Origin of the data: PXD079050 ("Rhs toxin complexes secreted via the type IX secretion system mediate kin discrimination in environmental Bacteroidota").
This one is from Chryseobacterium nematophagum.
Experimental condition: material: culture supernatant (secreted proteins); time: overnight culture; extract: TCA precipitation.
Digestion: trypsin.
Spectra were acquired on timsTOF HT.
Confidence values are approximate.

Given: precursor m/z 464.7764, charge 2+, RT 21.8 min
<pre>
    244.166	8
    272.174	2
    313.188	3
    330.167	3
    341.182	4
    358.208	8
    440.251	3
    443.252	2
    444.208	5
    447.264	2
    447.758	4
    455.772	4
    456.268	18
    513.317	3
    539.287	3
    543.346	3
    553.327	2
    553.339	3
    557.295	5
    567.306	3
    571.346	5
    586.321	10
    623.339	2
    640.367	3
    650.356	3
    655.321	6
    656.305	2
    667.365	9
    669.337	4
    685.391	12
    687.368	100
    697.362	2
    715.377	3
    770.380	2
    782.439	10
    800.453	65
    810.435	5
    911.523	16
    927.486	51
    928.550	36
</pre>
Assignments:
y2: 244.17
TEV internal: 330.17
y3-17: 341.18
y3: 358.21
y4-17: 440.25
LTEV internal: 443.25
TEVN internal: 444.21
precursor-18^2: 455.77
precursor-17^2: 456.27
b5-18: 553.34
b5: 571.35
y5: 586.32
b6: 685.39
y6: 687.37
b7: 782.44
y7: 800.45
precursor: 928.55
Call: KLTEVNPK (very strong, 99%)
Modifications: none; Mass error: -0.7 ppm; Matched intensity: 68%; Observed mass: 927.538 Da